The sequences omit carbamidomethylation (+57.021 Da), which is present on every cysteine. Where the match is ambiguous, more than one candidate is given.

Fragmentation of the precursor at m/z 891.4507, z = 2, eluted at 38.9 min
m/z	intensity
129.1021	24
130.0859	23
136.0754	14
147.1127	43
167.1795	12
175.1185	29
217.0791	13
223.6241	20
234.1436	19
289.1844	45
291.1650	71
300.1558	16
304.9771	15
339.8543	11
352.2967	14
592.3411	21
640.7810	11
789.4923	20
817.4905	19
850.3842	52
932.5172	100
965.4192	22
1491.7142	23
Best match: RVYATILN[Deamidated]AGTNTDGSK [90%]
Calculated monoisotopic mass: 1780.8955 Da | Mass error: -4.9 ppm | Intensity explained: 68% | Organism: Mus musculus | Order not shown by the fragments: R1-L7, A9-D14
Labelled peaks:
- 129.1021: y1-H2O
- 130.0859: y1-NH3
- 136.0754: imm. Y
- 147.1127: y1
- 217.0791: int(TD)
- 234.1436: y2
- 291.1650: y3
- 300.1558: int(LN[Deamidated]A)
- 789.4923: a7
- 817.4905: b7
- 850.3842: y9
- 932.5172: b8
- 965.4192: y10

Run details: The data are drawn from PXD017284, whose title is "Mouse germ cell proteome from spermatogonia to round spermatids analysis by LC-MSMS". Organism(s): Mus musculus. Experimental condition: material: male germ cells; fraction: fraction 3. Proteins were digested with trypsin. Acquired on Q Exactive HF with HCD.